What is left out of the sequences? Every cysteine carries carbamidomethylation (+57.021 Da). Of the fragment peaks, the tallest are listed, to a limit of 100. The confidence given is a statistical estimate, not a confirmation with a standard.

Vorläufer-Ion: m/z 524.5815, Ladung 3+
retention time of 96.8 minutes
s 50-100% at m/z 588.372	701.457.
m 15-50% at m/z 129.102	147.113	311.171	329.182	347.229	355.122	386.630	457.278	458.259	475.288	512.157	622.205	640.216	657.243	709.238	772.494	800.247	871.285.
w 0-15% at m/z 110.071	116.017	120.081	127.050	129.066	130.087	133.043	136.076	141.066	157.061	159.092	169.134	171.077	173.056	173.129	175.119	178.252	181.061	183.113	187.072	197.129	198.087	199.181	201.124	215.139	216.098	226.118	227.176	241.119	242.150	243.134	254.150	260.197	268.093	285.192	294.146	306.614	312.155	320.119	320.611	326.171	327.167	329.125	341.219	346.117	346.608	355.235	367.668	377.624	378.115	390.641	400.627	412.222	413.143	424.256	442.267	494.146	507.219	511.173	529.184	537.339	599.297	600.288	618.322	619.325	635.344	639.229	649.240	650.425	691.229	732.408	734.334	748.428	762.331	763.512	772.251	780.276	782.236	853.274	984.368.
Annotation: 147.113 is y1, 260.197 is y2, 347.229 is y3, 475.288 is y4, 588.372 is y5, 701.457 is y6, 772.494 is y7, 600.288 is y10^2, 173.056 is b2, 512.157 is b5, 640.216 is b6, 800.247 is b7, 871.285 is b8, 984.368 is b9, 129.102 is y1-H2O, 130.087 is y1-NH3, 457.278 is y4-H2O, 458.259 is y4-NH3, 494.146 is b5-H2O, 622.205 is b6-H2O, 782.236 is b7-H2O, 853.274 is b8-H2O, 772.251 is a7, 173.129 is int SI-CO, 183.113 is int SI-H2O, 198.087 is int QS-H2O, 199.181 is int LI-CO, 201.124 is int SI, 216.098 is int QS, 227.176 is int LI, 242.150 is int IQ, 311.171 is int IQS-H2O, 329.182 is int IQS, 355.235 is int LIQ, 442.267 is int LIQS, 133.043 is Imm-C(cam)
Putative peptide: GDSIDQCALIQSIK, carrying an aluminium ion in place of three protons (+23.958 Da) at an undetermined site, highly likely
Observed mass: 1570.723 Da

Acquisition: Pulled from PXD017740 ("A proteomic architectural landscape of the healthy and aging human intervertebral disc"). The specimen is from Homo sapiens. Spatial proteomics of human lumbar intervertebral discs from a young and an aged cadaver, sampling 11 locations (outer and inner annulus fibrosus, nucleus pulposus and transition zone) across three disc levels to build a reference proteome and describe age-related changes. Sample details: material: intervertebral disc; extract: 4M guanidine hydrochloride extract, tryptic peptides; fraction: high pH reversed-phase fraction 2. The peptides come from proteins digested with trypsin. The fragmentation method was HCD, and the measurements were made on Orbitrap Fusion Lumos.